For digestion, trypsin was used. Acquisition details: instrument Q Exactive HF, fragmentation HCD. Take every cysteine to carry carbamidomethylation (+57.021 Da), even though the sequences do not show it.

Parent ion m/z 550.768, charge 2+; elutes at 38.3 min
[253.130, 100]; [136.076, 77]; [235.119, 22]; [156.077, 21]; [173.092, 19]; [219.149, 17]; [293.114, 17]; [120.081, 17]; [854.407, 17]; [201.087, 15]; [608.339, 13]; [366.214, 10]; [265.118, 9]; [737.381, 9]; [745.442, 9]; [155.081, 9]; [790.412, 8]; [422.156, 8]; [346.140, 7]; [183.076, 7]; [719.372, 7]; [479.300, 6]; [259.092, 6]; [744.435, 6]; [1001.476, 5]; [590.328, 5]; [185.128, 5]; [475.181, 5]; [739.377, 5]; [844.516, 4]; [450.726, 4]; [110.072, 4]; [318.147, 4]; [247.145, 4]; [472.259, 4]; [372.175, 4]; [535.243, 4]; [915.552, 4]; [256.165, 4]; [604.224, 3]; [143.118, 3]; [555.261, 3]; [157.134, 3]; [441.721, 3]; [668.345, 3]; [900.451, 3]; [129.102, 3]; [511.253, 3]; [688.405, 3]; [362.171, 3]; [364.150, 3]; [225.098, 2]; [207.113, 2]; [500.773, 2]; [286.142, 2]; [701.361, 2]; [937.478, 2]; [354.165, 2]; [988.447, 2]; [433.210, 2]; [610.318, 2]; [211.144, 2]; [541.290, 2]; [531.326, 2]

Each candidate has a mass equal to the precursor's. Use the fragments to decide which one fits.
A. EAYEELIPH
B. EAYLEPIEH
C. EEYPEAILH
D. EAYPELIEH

Answer: A

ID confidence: 0.99
Fragment matches: 110.072 (immonium H), 136.076 (immonium Y), 156.077 (y1), 173.092 (a2), 183.076 (b2-H2O), 201.087 (b2), 211.144 (int. IP), 235.119 (y2-H2O), 253.130 (y2), 259.092 (int. EE), 265.118 (int. YE-CO), 293.114 (int. YE), 346.140 (b3-H2O), 354.165 (int. EEL-H2O), 364.150 (b3), 366.214 (y3), 372.175 (int. EEL), 422.156 (int. YEE), 441.721 (y7-H2O^2), 450.726 (y7^2), 475.181 (b4-H2O), 479.300 (y4), 535.243 (int. YEEL), 590.328 (y5-H2O), 604.224 (b5-H2O), 608.339 (y5), 719.372 (y6-H2O), 737.381 (y6), 900.451 (y7)